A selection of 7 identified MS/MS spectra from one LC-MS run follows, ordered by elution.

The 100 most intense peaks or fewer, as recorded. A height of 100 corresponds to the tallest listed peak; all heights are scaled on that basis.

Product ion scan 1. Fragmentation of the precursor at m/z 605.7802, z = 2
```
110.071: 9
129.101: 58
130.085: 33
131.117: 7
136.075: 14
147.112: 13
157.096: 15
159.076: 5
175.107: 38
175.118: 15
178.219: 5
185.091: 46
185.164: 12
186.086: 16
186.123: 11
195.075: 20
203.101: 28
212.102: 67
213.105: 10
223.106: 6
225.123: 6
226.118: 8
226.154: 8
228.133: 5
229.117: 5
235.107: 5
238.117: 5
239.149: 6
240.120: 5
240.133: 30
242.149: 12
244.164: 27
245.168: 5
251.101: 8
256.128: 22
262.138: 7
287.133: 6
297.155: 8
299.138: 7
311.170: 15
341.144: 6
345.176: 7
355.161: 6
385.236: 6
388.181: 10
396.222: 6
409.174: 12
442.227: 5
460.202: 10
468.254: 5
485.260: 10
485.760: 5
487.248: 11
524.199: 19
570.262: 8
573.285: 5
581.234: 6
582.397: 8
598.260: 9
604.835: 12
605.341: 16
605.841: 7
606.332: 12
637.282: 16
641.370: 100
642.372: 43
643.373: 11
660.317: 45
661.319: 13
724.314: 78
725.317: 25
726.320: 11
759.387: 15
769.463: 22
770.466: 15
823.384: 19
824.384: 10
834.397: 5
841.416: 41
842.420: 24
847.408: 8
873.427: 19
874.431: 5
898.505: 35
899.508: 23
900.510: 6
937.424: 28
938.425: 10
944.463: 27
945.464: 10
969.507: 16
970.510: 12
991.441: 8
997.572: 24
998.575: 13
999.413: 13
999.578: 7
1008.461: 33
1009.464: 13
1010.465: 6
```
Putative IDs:
* TTANVSLDM[Oxidation]DK (confidence 99%)
Modified residues: oxidation on M9
Formula: C48H83N13O21S
Intensity explained: 44%
Backbone bonds with an ion: 9 of 10
Residues whose order the peaks leave open: none
Peaks accounted for:
129.101  y1-H2O
130.085  y1-NH3
147.112  y1
175.107  a2
185.091  b2-H2O
203.101  b2
256.128  b3-H2O
262.138  y2
287.133  int(TAN)
345.176  y3-CH4SO
388.181  b4
409.174  y3
460.202  y4-CH4SO
487.248  b5
524.199  y4
573.285  y5-CH4SO
637.282  y5
660.317  y6-CH4SO
661.319  y6-CH4SO M+1
724.314  y6
725.317  y6 M+1
726.320  y6 M+2
759.387  y7-CH4SO
823.384  y7
824.384  y7 M+1
873.427  y8-CH4SO
874.431  y8-CH4SO M+1
937.424  y8
938.425  y8 M+1
944.463  y9-CH4SO
945.464  y9-CH4SO M+1
991.441  y9-NH3
1008.461  y9
1009.464  y9 M+1
1010.465  y9 M+2

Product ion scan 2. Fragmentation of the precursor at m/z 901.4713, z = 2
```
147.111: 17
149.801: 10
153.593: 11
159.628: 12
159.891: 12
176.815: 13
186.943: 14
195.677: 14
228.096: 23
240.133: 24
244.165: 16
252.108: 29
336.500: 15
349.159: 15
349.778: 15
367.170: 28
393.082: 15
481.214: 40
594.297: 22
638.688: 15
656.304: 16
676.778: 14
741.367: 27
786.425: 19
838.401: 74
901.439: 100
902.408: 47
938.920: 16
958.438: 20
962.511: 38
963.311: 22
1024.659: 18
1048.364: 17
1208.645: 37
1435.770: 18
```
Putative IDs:
* TQHNLFVGESTAEKIK (confidence 90%)
Modified residues: none
Formula: C79H128N22O26
Intensity explained: 29%
Backbone bonds with an ion: 6 of 15
Residues whose order the peaks leave open: T1-H3, G8-I15
Peaks accounted for:
147.111  y1
349.159  b3-H2O
367.170  b3
481.214  b4
594.297  b5
741.367  b6
962.511  y9
1208.645  y11
1435.770  y13

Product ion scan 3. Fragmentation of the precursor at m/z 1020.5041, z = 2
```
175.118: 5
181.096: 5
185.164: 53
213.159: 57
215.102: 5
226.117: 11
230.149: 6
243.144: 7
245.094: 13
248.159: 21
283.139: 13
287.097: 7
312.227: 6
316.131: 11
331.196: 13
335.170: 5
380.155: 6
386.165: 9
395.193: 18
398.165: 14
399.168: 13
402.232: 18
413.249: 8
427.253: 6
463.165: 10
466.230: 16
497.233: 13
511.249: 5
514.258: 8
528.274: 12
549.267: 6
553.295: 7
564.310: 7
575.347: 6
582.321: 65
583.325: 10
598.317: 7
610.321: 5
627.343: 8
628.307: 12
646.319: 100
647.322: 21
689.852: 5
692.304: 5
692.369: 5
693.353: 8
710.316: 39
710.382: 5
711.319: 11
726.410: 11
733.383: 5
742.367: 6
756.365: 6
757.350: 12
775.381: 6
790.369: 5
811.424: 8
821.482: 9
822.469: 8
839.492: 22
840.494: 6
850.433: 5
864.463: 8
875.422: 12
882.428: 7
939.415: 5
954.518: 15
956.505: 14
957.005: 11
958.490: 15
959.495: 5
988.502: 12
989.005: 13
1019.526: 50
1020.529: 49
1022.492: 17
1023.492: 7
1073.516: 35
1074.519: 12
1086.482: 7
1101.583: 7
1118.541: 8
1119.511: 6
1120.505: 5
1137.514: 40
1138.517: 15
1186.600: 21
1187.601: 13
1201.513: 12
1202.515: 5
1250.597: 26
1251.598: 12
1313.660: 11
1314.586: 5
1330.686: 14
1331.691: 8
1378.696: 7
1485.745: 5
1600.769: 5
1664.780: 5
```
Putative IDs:
* LVVDGNKIDFTQPM[Oxidation]AM[Oxidation]TK (confidence 99%)
Modified residues: oxidation on M14 and oxidation on M16
Formula: C88H146N22O29S2
Intensity explained: 55%
Backbone bonds with an ion: 12 of 17
Residues whose order the peaks leave open: L1-V2, G5-N6, T11-Q12, P13-M14, T17-K18
Peaks accounted for:
185.164  a2
213.159  b2
230.149  y2-H2O
248.159  y2
287.097  int(DGN)
312.227  b3
316.131  int(PM[Oxidation]A)
331.196  y3-CH4SO
386.165  int(VDGN)
395.193  y3
402.232  y4-CH4SO
413.249  int(GNKI)
427.253  b4
463.165  int(PM[Oxidation]AM[Oxidation])
466.230  y4
549.267  y5-CH4SO
598.317  b6
646.319  y6-CH4SO
647.322  y6-CH4SO M+1
692.304  y6-H2O
710.316  y6
711.319  y6 M+1
726.410  b7
821.482  b8-H2O
822.469  b8-NH3
839.492  b8
840.494  b8 M+1
875.422  y8-CH4SO
939.415  y8
954.518  b9
988.502  precursor-CH4SO++
989.005  precursor-CH4SO++ M+1
1022.492  y9-CH4SO
1023.492  y9-CH4SO M+1
1086.482  y9
1101.583  b10
1137.514  y10-CH4SO
1138.517  y10-CH4SO M+1
1201.513  y10
1202.515  y10 M+1
1250.597  y11-CH4SO
1251.598  y11-CH4SO M+1
1313.660  b12-NH3
1330.686  b12
1331.691  b12 M+1
1378.696  y12-CH4SO
1664.780  y15-CH4SO

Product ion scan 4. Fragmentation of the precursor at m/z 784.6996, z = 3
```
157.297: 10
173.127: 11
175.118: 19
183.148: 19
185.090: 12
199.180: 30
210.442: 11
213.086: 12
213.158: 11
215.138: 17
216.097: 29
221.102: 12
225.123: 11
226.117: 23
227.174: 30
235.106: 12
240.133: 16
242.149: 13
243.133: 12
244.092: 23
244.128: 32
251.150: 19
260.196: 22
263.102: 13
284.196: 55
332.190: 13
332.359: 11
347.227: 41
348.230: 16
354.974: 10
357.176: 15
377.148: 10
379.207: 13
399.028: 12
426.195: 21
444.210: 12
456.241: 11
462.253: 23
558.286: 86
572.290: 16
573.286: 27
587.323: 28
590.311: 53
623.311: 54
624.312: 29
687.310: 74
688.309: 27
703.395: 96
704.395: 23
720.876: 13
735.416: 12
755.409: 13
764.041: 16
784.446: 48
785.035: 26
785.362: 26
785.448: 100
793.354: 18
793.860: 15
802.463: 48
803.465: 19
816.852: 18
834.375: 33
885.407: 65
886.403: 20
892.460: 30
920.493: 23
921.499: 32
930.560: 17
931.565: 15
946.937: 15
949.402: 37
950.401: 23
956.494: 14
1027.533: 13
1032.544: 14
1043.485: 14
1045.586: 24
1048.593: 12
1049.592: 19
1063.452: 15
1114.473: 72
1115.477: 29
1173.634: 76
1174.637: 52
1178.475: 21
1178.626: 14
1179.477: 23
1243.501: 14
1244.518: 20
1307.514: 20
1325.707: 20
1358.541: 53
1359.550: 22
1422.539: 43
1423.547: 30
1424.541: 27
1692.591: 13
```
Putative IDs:
* [Acetyl]-MRLEDFDNDEDKVIQDSLK (confidence 99%)
Modified residues: acetylation on the N-terminus
Formula: C99H158N26O38S
Intensity explained: 33%
Backbone bonds with an ion: 13 of 18
Residues whose order the peaks leave open: M1-D5, L18-K19
Peaks accounted for:
260.196  y2
347.227  y3
348.230  y3 M+1
357.176  int(IQD)
444.210  int(IQDS)
456.241  int(VIQD)
462.253  y4
573.286  y5-NH3
590.311  y5
687.310  b5
688.309  b5 M+1
703.395  y6
704.395  y6 M+1
802.463  y7
803.465  y7 M+1
834.375  b6
930.560  y8
931.565  y8 M+1
949.402  b7
950.401  b7 M+1
1045.586  y9
1063.452  b8
1178.475  b9
1179.477  b9 M+1
1307.514  b10
1422.539  b11
1423.547  b11 M+1
1424.541  b11 M+2

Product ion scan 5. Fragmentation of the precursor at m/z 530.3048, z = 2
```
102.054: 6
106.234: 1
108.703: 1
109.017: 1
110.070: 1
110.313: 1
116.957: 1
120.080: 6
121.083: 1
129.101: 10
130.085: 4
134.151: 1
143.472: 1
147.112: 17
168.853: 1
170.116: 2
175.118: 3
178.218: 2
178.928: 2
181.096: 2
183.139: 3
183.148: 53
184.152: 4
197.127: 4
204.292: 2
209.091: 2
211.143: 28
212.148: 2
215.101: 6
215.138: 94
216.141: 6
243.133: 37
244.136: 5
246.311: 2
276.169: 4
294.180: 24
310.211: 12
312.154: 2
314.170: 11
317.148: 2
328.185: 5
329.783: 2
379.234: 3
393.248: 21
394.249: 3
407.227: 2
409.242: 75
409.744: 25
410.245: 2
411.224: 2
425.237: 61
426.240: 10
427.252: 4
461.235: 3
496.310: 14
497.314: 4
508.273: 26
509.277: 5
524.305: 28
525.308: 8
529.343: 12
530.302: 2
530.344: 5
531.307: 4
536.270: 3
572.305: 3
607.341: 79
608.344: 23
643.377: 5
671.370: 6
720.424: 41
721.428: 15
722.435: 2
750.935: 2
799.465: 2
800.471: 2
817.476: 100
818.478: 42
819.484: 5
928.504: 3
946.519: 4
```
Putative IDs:
* IEPIVDVFK (confidence 99%)
Modified residues: none
Formula: C51H82N10O14
Intensity explained: 90%
Backbone bonds with an ion: 8 of 8
Residues whose order the peaks leave open: none
Peaks accounted for:
102.054  Imm-E
120.080  Imm-F
121.083  Imm-F M+1
129.101  y1-H2O
130.085  y1-NH3
147.112  y1
183.148  int(PI-CO)
184.152  int(PI-CO) M+1
211.143  int(PI)
212.148  int(PI) M+1
215.101  int(VD)
215.138  a2
216.141  a2 M+1
243.133  b2
244.136  b2 M+1
276.169  y2-H2O
294.180  y2
310.211  int(PIV)
314.170  int(VDV)
328.185  int(IVD)
393.248  y3
394.249  y3 M+1
409.242  y7++
409.744  y7++ M+1
410.245  y7++ M+2
425.237  int(PIVD)
426.240  int(PIVD) M+1
427.252  int(IVDV)
461.235  int(VDVF)
508.273  y4
509.277  y4 M+1
524.305  int(PIVDV)
525.308  int(PIVDV) M+1
530.302  precursor++
607.341  y5
608.344  y5 M+1
671.370  int(PIVDVF)
720.424  y6
721.428  y6 M+1
722.435  y6 M+2
799.465  y7-H2O
800.471  y7-H2O M+1
817.476  y7
818.478  y7 M+1
819.484  y7 M+2
928.504  y8-H2O
946.519  y8

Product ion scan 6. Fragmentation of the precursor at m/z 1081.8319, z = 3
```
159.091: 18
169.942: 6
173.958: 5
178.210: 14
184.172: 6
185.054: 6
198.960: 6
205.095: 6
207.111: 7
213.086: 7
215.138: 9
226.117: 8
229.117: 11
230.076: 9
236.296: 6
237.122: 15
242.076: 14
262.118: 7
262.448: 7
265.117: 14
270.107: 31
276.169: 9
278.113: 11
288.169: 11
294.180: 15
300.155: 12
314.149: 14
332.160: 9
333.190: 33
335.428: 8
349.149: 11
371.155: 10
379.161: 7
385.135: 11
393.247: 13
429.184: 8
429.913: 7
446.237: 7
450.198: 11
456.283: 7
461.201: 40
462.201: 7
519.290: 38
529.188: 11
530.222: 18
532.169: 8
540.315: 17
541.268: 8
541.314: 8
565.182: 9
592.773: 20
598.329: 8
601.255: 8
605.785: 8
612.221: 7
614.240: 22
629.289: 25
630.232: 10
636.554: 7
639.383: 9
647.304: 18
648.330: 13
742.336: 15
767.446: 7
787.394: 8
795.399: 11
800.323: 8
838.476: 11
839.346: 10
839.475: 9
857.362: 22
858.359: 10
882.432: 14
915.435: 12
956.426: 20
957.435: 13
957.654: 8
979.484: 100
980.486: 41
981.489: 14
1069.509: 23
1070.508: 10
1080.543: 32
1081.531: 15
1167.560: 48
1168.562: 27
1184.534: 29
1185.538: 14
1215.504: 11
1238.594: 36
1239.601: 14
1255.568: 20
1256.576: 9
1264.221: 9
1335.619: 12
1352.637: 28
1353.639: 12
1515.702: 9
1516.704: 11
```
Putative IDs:
* GSDPGDTGADKDVLDALTYNASTPSFESVWK (confidence 90%)
Modified residues: none
Formula: C141H211N35O53
Intensity explained: 49%
Backbone bonds with an ion: 13 of 30
Residues whose order the peaks leave open: G1-D6, G8-V13, L14-T18, S22-T23, S28-V29, W30-K31
Peaks accounted for:
159.091  Imm-W
242.076  b3-H2O
270.107  int(DPG)
300.155  int(LDA)
314.149  int(PSF-H2O)
332.160  int(PSF)
333.190  y2
349.149  int(YNA)
371.155  int(PGDT)
379.161  int(TYN)
385.135  int(DPGD)
450.198  int(TYNA)
461.201  int(PSFE)
462.201  int(PSFE) M+1
519.290  y4
529.188  b6
612.221  b7-H2O
630.232  b7
647.304  int(PSFESV)
648.330  y5
795.399  y6
882.432  y7
979.484  y8
980.486  y8 M+1
981.489  y8 M+2
1167.560  y10
1168.562  y10 M+1
1215.504  b13
1238.594  y11
1239.601  y11 M+1
1335.619  y12-NH3
1352.637  y12
1353.639  y12 M+1
1515.702  y13
1516.704  y13 M+1

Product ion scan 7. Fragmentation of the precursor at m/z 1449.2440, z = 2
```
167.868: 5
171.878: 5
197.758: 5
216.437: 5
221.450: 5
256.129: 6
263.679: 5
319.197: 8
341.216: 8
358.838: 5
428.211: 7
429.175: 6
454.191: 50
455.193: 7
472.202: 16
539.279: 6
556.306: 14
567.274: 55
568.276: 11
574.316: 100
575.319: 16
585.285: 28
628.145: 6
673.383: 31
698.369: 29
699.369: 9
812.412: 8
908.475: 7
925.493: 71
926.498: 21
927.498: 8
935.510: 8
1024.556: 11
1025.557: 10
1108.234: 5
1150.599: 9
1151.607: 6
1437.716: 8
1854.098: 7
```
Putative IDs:
* [Gln->pyro-Glu]-QTSATILNIVTTYAWTGSAYVVPSATAK (confidence 90%)
Modified residues: cyclisation to pyroglutamate on the N-terminus
Formula: C132H205N31O42
Intensity explained: 89%
Backbone bonds with an ion: 12 of 27
Residues whose order the peaks leave open: Q1-T5, T11-A14, W15-T16, G17-A19, Y20-V21, P23-A25, T26-K28
Peaks accounted for:
256.129  int(PSA)
319.197  y3
341.216  int(ILN)
428.211  int(PSATA)
454.191  b5-H2O
455.193  b5-H2O M+1
472.202  b5
556.306  y6-H2O
567.274  b6-H2O
568.276  b6-H2O M+1
574.316  y6
575.319  y6 M+1
585.285  b6
673.383  y7
698.369  b7
699.369  b7 M+1
812.412  b8
908.475  b9-NH3
925.493  b9
926.498  b9 M+1
927.498  b9 M+2
935.510  y9
1024.556  b10
1025.557  b10 M+1
1150.599  y12
1151.607  y12 M+1
1437.716  y14

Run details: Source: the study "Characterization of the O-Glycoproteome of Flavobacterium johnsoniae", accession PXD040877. The specimen is from Flavobacterium johnsoniae UW101. Conditions of this sample: strain: UW101; material: soluble fraction; extract: SDS-PAGE gel bands, trypsin digest. Peptides were produced with trypsin as the protease. Measured on Orbitrap Fusion Lumos.